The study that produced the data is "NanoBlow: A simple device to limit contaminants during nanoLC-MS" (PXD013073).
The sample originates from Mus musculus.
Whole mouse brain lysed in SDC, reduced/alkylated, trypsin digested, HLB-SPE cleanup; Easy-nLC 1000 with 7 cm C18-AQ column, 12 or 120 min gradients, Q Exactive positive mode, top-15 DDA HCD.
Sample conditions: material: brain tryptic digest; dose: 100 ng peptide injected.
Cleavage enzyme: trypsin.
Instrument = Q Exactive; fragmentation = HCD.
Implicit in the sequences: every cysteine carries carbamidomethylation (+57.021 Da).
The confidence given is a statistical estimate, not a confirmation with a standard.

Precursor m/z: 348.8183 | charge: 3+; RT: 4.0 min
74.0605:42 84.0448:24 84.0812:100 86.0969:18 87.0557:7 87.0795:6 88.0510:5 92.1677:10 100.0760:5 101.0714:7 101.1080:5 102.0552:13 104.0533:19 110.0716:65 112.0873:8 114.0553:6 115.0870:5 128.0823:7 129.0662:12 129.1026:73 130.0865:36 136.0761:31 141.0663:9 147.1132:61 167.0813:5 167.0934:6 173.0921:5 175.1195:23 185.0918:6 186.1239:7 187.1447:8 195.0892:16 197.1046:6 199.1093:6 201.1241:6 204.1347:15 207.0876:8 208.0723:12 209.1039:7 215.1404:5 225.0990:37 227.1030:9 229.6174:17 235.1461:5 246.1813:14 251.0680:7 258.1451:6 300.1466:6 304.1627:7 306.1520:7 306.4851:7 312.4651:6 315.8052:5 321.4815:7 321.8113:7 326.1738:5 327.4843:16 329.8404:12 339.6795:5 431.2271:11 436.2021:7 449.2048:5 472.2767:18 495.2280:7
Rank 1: M[Oxidation]GHAHSGM[Oxidation]GK [confident]
PTMs: oxidation on M1 and oxidation on M8; Calculated monoisotopic mass: 1043.4277 Da; Cleavages seen: 5 of 9; Protein match: Synapsin-1 (Syn1, O88935); Neutral mass: 1043.433 Da; Order not shown by the fragments: G2-A4, S6-M8
Interpreted peaks: y1²⁺ at 74.0605, imm. K-NH3 at 84.0812, imm. K at 101.1080, imm. M at 104.0533, imm. H at 110.0716, y1-H2O at 129.1026, y1-NH3 at 130.0865, b2-CH4SO at 141.0663, y1 at 147.1132, y2-H2O at 186.1239, y2 at 204.1347, b4²⁺ at 207.0876, precursor-CH4SO³⁺ at 327.4843, y5-CH4SO at 431.2271, y9²⁺ at 449.2048, y5 at 495.2280